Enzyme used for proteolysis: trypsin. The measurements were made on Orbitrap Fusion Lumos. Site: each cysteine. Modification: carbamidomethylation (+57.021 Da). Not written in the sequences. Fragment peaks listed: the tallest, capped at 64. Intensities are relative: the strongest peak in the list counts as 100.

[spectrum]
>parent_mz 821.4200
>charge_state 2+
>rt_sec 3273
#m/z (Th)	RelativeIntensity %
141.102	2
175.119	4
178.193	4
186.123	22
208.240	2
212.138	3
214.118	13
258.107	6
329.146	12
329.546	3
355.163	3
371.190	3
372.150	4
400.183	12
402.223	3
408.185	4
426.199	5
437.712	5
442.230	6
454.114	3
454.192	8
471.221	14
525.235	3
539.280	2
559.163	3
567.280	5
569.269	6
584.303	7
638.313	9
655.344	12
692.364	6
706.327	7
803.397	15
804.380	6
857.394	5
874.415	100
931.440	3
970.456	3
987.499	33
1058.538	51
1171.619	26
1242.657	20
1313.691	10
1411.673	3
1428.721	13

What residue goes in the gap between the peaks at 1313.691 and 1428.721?
With a residue mass of 115.027, aspartate (D) matches the gap of 115.030.

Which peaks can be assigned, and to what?
175.119 (y1); 569.269 (y5); 706.327 (y6); 874.415 (y8); 437.712 (y8(2+)); 987.499 (y9); 1058.538 (y10); 1171.619 (y11); 1242.657 (y12); 1313.691 (y13); 1428.721 (y14); 214.118 (b2); 329.146 (b3); 400.183 (b4); 471.221 (b5); 584.303 (b6); 655.344 (b7); 857.394 (y8-17); 454.192 (b5-17); 567.280 (b6-17); 638.313 (b7-17); 186.123 (a2); 258.107 (internal DAA); 371.190 (internal DAAL)

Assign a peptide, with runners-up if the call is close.
NVDAALALPAHSYSGR
Match confidence: 99%
Other candidates: none close

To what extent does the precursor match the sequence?
The calculated value is m/z 821.4208, and the resulting error is -1.0 ppm.

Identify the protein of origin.
Vitronectin (VTN, P04004), residues 253 to 268.

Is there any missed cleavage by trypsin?
None.